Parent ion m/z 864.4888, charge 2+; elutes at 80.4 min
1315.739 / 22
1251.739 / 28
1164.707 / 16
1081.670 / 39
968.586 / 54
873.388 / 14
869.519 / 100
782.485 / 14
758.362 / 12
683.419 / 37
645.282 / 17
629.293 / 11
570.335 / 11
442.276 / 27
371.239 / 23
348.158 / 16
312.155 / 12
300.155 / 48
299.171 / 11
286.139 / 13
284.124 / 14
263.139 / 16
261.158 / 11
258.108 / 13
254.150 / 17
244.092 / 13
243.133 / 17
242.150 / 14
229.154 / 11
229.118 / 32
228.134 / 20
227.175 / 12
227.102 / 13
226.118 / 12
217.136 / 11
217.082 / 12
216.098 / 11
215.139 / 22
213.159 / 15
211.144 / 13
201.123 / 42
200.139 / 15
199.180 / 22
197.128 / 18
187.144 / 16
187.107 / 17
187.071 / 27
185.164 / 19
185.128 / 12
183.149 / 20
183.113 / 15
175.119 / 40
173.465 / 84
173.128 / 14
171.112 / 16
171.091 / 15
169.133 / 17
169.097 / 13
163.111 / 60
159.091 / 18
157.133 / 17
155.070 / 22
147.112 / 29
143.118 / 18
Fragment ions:
175.119 → y1 +R
371.239 → y3 +PV
442.276 → y4 +A
570.335 → y5 +Q
683.419 → y6 +L
782.485 → y7 +V
869.519 → y8 +S
968.586 → y9 +V
1081.670 → y10 +L
1315.739 → y12 +SM[+15.9949]
187.071 → b2 +EG
300.155 → b3 +L
1164.707 → y11-CH4SO
1251.739 → y12-CH4SO
629.293 → b6-H2O
348.158 → int(LSM[+15.9949])
Candidate: EGLLSM[+15.9949]LVSVLQAPVR (99%)
Modified residues: oxidation on M6
Formula: C76H134N20O23S
Backbone bonds with an ion: 12 of 15
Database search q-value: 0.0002
Precursor neutral mass: 1726.963 Da
Order not shown by the fragments: E1-G2, S5-M6, P14-V15

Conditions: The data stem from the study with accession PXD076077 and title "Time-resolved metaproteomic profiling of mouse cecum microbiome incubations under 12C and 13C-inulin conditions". Digestion of the proteins employed trypsin. The spectra come from Orbitrap Fusion, and fragmentation was by HCD.